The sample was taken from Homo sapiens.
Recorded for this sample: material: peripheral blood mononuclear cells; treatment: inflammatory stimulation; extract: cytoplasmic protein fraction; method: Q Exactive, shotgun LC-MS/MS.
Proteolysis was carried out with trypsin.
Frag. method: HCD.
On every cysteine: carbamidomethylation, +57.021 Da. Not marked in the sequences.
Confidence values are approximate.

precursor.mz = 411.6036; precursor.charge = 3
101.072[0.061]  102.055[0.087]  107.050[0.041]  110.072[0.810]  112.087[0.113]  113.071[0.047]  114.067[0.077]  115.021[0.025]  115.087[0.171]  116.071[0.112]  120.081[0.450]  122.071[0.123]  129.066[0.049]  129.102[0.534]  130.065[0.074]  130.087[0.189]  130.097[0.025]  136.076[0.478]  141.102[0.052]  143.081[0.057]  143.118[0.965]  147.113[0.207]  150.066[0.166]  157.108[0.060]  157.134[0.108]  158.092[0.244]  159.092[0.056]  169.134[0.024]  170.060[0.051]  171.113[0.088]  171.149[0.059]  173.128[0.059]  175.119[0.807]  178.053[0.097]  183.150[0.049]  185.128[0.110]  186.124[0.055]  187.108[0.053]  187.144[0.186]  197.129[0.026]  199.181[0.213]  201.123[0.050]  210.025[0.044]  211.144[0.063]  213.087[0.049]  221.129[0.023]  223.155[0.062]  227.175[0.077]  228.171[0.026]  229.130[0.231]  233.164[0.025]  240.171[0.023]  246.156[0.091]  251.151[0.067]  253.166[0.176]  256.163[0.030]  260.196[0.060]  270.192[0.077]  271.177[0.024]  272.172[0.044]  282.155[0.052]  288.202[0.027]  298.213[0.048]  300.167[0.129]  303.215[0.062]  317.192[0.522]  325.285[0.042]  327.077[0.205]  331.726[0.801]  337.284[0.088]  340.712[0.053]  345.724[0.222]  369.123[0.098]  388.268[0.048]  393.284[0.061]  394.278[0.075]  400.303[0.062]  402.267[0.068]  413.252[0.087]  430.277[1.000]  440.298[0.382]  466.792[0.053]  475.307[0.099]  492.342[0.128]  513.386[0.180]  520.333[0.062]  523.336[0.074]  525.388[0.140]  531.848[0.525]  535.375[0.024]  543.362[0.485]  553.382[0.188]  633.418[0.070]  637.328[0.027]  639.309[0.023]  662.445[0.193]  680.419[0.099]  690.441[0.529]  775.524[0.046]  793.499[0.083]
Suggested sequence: GIIRIHLLAAR 0.99
Calculated monoisotopic mass: 1231.7877 Da
Mass error: +1.0 ppm
Backbone bonds with an ion: 9 of 10
Peak annotations:
110.072 imm H
112.087 imm R-NH3
115.087 internal AA-CO
143.081 internal AA
143.118 a2+
157.108 y1-H2O+
157.134 internal LA-CO
158.092 y1-NH3+
171.113 b2+
175.119 y1+
185.128 internal LA
199.181 internal II-CO
223.155 internal IH-CO
227.175 internal II
229.130 y2-NH3+
246.156 y2+
251.151 internal IH
256.163 internal LAA
270.192 internal IR
298.213 internal LLA
300.167 y3-NH3+
317.192 y3+
340.712 y6++
345.724 b6++
402.267 b7++
413.252 y4-NH3+
430.277 y4+
440.298 b4+
466.792 y8-NH3++
475.307 y8++
520.333 internal IRIH
523.336 y9-NH3++
525.388 a5+
531.848 y9++
535.375 b5-H2O+
543.362 y5+
553.382 b5+
662.445 a6+
680.419 y6+
690.441 b6+
793.499 y7+